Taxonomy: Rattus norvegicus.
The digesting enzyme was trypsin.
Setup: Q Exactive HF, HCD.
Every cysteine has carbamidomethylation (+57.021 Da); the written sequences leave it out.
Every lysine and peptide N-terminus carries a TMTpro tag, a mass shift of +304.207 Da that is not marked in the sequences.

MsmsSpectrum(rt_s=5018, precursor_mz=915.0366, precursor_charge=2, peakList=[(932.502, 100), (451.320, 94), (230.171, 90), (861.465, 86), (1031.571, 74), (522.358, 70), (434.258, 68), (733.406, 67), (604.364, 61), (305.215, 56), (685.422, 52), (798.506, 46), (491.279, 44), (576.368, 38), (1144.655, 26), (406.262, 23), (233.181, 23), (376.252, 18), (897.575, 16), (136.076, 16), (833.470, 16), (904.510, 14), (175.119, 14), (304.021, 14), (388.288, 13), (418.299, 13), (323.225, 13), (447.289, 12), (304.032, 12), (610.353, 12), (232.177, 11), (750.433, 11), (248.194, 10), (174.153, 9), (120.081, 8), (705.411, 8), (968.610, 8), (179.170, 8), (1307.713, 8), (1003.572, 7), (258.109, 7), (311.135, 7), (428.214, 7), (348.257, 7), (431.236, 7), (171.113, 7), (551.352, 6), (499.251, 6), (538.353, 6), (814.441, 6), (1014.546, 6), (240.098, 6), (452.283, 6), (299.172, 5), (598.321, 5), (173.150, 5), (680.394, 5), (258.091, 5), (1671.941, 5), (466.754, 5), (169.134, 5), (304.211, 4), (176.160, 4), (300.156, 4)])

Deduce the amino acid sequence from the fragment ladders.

Neutral mass 1828.059 Da (precursor m/z 915.0366, 2+).

y-ion series, C-terminus onward, starting at 19.018 (water plus a proton):
y1 451.320: +432.302 = K(+304.21)
y2 522.358: +71.038 = A
y3 685.422: +163.064 = Y
y4 798.506: +113.084 = L/I
y5 897.575: +99.069 = V
y6 968.610: +71.035 = A
Remainder from the last y ion to MH+: 860.46 = a gap of unknown composition

b series, read from the N-terminus, starting from a proton (1.007):
b1 434.258: +433.251 = E with the terminal +304.21
b2 491.279: +57.021 = G
b3 604.364: +113.085 = L/I
b4 733.406: +129.042 = E
b5 861.465: +128.059 = Q
b6 932.502: +71.037 = A
b7 1031.571: +99.069 = V
b8 1144.655: +113.084 = L/I
b9 1307.713: +163.058 = Y
How far from the last b ion to MH+ minus water? 503.34 = a gap (could be A + K(+304.21), in either order)

With a calculated mass of 1828.059 Da, EGLEQAVLYAK is the matched peptide. These steps cannot tell L from I.

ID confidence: confident
Annotation: 136.08 = immonium Y, 171.11 = int GL, 240.10 = int EQ-H2O, 258.11 = int EQ, 299.17 = int QAV, 300.16 = int GLE, 305.22 = whole tag, 406.26 = a(1), 428.21 = int GLEQ, 434.26 = b(1), 451.32 = y(1), 491.28 = b(2), 522.36 = y(2), 576.37 = a(3), 604.36 = b(3), 685.42 = y(3), 705.41 = a(4), 733.41 = b(4), 798.51 = y(4), 833.47 = a(5), 861.47 = b(5), 897.58 = y(5), 904.51 = a(6), 932.50 = b(6), 968.61 = y(6), 1003.57 = a(7), 1014.55 = b(7)-NH3, 1031.57 = b(7), 1144.66 = b(8), 1307.71 = b(9)